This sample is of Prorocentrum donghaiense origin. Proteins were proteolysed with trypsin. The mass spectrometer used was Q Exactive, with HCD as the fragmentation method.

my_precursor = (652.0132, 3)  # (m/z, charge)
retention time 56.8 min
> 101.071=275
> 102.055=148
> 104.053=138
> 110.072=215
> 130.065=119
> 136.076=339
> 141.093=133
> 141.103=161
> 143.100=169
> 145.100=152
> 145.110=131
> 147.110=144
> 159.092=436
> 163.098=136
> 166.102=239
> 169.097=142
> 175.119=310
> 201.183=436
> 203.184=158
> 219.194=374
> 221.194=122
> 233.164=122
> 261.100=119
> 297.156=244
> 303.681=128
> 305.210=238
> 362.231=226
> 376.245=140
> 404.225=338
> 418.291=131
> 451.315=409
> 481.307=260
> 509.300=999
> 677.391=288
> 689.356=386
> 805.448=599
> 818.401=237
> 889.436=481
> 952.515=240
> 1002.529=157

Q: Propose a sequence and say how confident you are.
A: [iTRAQ8plex]-GFPAQFIAEGLDQTR
ID confidence: 0.99

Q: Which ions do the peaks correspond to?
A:
101.07	imm Q
102.06	imm E
141.10	int. PA-28
169.10	int. PA
175.12	y1
297.16	int. PAQ
305.21	cleaved tag
362.23	b1
404.23	y3
481.31	a2
509.30	b2
677.39	b4
689.36	y6
805.45	b5
818.40	y7
889.44	y8
952.52	b6
1002.53	y9

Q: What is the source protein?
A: Isoleucyl-tRNA synthetase (PCOR1329_LOCUS26076, A0ABN9S303, Prorocentrum cordatum), residues 153 to 167.

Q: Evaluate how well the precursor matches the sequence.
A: Calculated m/z: 652.0160; error: -4.4 ppm.